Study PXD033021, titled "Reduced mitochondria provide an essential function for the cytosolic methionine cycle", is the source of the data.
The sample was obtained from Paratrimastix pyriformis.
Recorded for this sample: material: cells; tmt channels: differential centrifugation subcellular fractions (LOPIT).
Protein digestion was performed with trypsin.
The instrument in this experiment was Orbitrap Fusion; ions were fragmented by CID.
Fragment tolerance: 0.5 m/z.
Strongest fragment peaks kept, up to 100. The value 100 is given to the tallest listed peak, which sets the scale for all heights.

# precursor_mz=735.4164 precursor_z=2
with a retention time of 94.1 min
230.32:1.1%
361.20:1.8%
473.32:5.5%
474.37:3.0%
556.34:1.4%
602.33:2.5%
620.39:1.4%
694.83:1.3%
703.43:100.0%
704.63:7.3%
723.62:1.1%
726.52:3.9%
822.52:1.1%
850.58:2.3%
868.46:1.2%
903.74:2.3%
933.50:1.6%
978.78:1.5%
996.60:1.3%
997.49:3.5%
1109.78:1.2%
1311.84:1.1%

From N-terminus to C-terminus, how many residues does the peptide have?
It has 8 residues.

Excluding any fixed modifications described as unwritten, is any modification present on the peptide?
Yes. Modification list: a TMT 6/10/11-plex tag on the N-terminus, oxidation on M6 and a TMT 6/10/11-plex tag on K8.

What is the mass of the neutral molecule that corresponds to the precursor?
1468.818 Da, obtained as 2 × (m/z − 1.00728).

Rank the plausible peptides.
[TMT6plex]-MIQTFM[Oxidation]PK[TMT6plex] (99%)

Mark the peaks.
473.32 [y2] | 620.39 [y3] | 361.20 [b1] | 474.37 [b2] | 703.43 [b4] | 997.49 [b6] | 726.52 [prec-H2O(2+)] | 704.63 [b4+i]

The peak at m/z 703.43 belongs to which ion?
For m/z 703.43, the assignment is b4: the first 4 residues (MIQT), charge 1+.